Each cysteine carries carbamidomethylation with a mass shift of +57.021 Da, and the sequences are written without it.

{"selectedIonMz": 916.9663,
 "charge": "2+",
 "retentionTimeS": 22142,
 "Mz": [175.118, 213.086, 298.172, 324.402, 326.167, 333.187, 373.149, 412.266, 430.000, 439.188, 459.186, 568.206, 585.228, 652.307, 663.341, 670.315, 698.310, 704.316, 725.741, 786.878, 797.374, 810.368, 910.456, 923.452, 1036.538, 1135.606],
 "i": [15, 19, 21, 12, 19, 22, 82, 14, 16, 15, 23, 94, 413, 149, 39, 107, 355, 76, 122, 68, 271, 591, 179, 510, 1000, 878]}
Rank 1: [Gln->pyro-Glu]-QFNPDIVLISAGFDSAR [99%]
Modifications: cyclisation to pyroglutamate on the N-terminus; Molecular formula: C83H125N21O26; Bonds covered: 9 of 16; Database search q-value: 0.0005; Precursor neutral mass: 1831.918 Da; Residues the ladder does not order: Q1-N3, P4-D5, S10-A11, G12-D14, S15-A16
Annotation: {"1036.54": "y10", "1135.61": "y11", "810.37": "y8", "923.45": "y9", "585.23": "b5", "698.31": "b6", "797.37": "b7", "910.46": "b8", "652.31": "y6", "670.32": "a6", "568.21": "b5-17", "373.15": "b3", "333.19": "y3", "213.09": "internal PD", "326.17": "internal PDI", "175.12": "y1"}

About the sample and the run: Organism(s): Physcomitrium patens. The protease here was trypsin. Spectra from LTQ Orbitrap Velos.